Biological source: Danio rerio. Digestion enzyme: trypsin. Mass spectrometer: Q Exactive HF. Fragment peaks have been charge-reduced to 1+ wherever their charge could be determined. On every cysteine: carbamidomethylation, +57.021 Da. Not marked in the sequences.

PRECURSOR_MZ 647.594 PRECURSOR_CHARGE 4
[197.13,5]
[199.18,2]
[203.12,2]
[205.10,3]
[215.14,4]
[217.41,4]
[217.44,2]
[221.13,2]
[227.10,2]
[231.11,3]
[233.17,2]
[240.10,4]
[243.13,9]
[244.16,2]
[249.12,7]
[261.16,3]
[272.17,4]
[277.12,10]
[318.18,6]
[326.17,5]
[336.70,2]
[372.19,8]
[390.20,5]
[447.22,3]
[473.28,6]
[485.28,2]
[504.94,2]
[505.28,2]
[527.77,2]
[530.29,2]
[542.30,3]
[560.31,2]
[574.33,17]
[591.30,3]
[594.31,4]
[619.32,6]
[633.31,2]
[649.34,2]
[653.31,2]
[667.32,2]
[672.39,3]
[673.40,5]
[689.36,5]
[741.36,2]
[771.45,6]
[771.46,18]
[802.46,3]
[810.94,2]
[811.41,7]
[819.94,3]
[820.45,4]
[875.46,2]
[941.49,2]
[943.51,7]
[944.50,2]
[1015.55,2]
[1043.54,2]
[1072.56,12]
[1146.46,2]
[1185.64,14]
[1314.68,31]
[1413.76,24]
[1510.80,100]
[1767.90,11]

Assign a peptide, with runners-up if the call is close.
1. EFLLGFLEQPVEIEGDVPFRPR [0.99]

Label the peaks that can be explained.
ion	m/z
internal PV	197.13
internal GF	205.10
internal LE-CO	215.14
internal FL-CO	233.17
internal LE	243.13
a2	249.12
internal FL	261.16
y2	272.17
b2	277.12
internal LGF	318.18
internal PVE	326.17
y5++	336.70
b3-H2O	372.19
b3	390.20
internal GFLE	447.22
b4-H2O	485.28
y9-H2O++	527.77
b5-H2O	542.30
b5	560.31
b6-H2O	689.36
y6	771.46
b7-H2O	802.46
y14-NH3++	811.41
y14++	819.94
y8	943.51
y9	1072.56
y10	1185.64
y11	1314.68
y12	1413.76
y13	1510.80
y15	1767.90

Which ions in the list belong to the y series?
y2, y5, y6, y8, y9, y10, y11, y12, y13, y14 and y15.

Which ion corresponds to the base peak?
m/z 1510.80 is due to y13, that is, the last 13 residues (PVEIEGDVPFRPR), charge 1+.

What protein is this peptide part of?
26S proteasome non-ATPase regulatory subunit 3 (psmd3, Q6NYV1), residues 98 to 119.